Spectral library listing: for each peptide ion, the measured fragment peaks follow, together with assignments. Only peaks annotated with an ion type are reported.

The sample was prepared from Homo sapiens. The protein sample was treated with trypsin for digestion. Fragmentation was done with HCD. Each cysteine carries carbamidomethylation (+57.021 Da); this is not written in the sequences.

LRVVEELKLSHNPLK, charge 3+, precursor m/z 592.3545
(110.072,12) "H immonium",(129.102,100) "y1-H2O",(130.086,20) "y1-NH3",(147.112,35) "y1",(260.197,7) "y2",(357.249,25) "y3",(452.227,13) "internal-LSHN",(468.787,7) "y8++"
(471.290,13) "y4",(525.328,18) "y9++",(531.841,16) "b9-H2O++",(540.841,14) "b9++",(586.685,8) "prec-NH3+++",(597.376,22) "b5",(608.353,12) "y5",(652.890,25) "b11++"
(653.391,30) "b11++ isotope",(695.382,47) "y6",(701.399,19) "b12-NH3++",(701.904,22) "b12-NH3++ isotope",(709.908,43) "b12++",(710.408,53) "b12++ isotope",(726.412,88) "b6",(808.465,48) "y7"
(811.502,7) "a7",(814.982,24) "b14++",(839.496,69) "b7",(936.562,7) "y8",(967.600,14) "b8"
Reliability: 99%

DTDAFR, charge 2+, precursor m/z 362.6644
(120.081,8) "F immonium",(158.091,2) "y1-NH3",(175.118,19) "y1",(187.071,2) "internal-DA",(189.086,41) "a2",(199.071,16) "b2-H2O",(217.081,15) "b2",(314.097,2) "b3-H2O"
(322.186,17) "y2",(334.139,1) "internal-DAF",(353.661,2) "prec-H2O++",(393.223,69) "y3",(490.240,4) "y4-H2O",(491.224,2) "y4-NH3",(508.250,100) "y4",(591.287,2) "y5-H2O"
(609.299,3) "y5"
Reliability: 99%

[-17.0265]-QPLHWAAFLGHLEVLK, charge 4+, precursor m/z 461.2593
(110.072,81) "H immonium",(120.082,89) "F immonium",(129.103,40) "y1-H2O",(130.087,33) "y1-NH3",(147.114,35) "y1",(159.092,100) "W immonium",(260.199,21) "y2",(290.153,9) "internal-AAF"
(308.173,15) "internal-LGH",(342.204,14) "internal-LEV",(359.267,11) "y3",(369.732,16) "y6++",(398.243,11) "y7++",(437.216,15) "internal-GHLE",(454.784,13) "y8++",(479.264,9) "internal-HLEV"
(488.309,13) "y4",(601.396,30) "y5",(617.327,9) "a5",(645.326,15) "b5",(716.358,23) "b6",(738.458,11) "y6",(795.475,41) "y7",(908.564,10) "y8"
(1104.564,16) "b10"
Reliability: 99%